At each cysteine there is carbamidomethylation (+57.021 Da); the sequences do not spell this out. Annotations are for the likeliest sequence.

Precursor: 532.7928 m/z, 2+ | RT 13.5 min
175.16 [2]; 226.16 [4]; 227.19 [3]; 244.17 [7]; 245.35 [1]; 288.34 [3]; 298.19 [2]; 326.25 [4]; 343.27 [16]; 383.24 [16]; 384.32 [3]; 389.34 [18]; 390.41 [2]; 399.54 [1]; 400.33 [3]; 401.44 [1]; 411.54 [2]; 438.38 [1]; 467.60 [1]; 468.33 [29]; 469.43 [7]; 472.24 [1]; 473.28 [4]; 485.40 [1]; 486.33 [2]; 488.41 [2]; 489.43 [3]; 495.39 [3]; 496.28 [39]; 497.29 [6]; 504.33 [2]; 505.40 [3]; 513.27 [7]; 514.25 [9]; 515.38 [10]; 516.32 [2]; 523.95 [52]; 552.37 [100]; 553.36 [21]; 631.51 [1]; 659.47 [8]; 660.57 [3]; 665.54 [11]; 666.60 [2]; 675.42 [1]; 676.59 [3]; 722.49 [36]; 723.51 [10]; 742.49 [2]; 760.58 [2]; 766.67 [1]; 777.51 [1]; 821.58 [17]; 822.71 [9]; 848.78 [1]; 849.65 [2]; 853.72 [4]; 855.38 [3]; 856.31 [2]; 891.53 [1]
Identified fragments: 175.16 [y1]; 288.34 [y2]; 389.34 [y3]; 552.37 [y4]; 665.54 [y5]; 722.49 [y6]; 821.58 [y7]; 411.54 [y7(2+)]; 244.17 [b2]; 343.27 [b3]; 400.33 [b4]; 513.27 [b5]; 226.16 [b2-H2O]; 326.25 [b3-NH3]; 383.24 [b4-NH3]; 495.39 [b5-H2O]; 496.28 [b5-NH3]; 659.47 [b6-NH3]; 523.95 [precursor-H2O(2+)]; 384.32 [b4-NH3+i]; 390.41 [y3+i]; 497.29 [b5-NH3+i]; 553.36 [y4+i]; 660.57 [b6-NH3+i]; 666.60 [y5+i]; 723.51 [y6+i]; 822.71 [y7+i]
Possible sequences:
1. QDVGIYTIR	confident, 99%
Modifications: none | Formula: C47H77N13O15 | Mass error: +4.5 ppm | Intensity explained: 79% | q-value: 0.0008 | Observed mass: 1063.571 Da | Order not shown by the fragments: Q1-D2

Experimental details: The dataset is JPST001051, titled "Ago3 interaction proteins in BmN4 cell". The biological material was derived from Bombyx mori. Conditions of this sample: strain: BmN4; material: cell lysate; extract: anti-Ago3 immunoprecipitate. Digestion enzyme: trypsin. Instrument and fragmentation method: LTQ Orbitrap Velos, CID. MS2 resolution: low (0.5 m/z tolerance).